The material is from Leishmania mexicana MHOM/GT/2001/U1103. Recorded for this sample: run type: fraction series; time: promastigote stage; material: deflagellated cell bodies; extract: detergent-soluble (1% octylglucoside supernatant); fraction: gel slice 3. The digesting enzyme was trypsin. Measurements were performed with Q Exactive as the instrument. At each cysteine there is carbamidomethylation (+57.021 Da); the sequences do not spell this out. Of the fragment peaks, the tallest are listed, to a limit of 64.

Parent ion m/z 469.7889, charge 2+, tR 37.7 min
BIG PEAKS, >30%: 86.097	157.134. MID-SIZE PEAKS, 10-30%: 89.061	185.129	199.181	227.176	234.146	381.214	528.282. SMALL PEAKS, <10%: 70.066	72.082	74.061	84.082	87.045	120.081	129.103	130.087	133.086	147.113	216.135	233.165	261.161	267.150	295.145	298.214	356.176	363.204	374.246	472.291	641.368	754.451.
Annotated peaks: y(1)+ (147.113) | y(2)+ (234.146) | y(3)+ (381.214) | y(4)+ (528.282) | y(5)+ (641.368) | y(6)+ (754.451) | b(2)+ (185.129) | b(3)+ (298.214) | y(1)-H2O+ (129.103) | y(1)-NH3+ (130.087) | y(2)-H2O+ (216.135) | y(3)-H2O+ (363.204) | a(2)+ (157.134) | int(LI-CO) (199.181) | int(LI) (227.176) | int(IF-CO) (233.165) | int(IF) (261.161) | int(FF-CO) (267.150) | int(FF) (295.145) | int(IIF) (374.246) | immonium K-NH3 (84.082) | immonium L/I (86.097) | immonium F (120.081)
Peptide: ALIIFFSK
Estimated confidence: 0.99
Alternative assignments: none
Molecular formula: C48H75N9O10
Calculated mass: 937.5637 Da
Precursor error: -0.5 ppm
Intensity explained: 90%
Bonds covered: 6 of 7
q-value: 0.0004
Source protein: oxoglutarate dehydrogenase (succinyl-transferring) (LMXM_36_3470, E9ATC6)
Residues: 856-863
Organism: Leishmania mexicana
Order taken from the database: A1-L2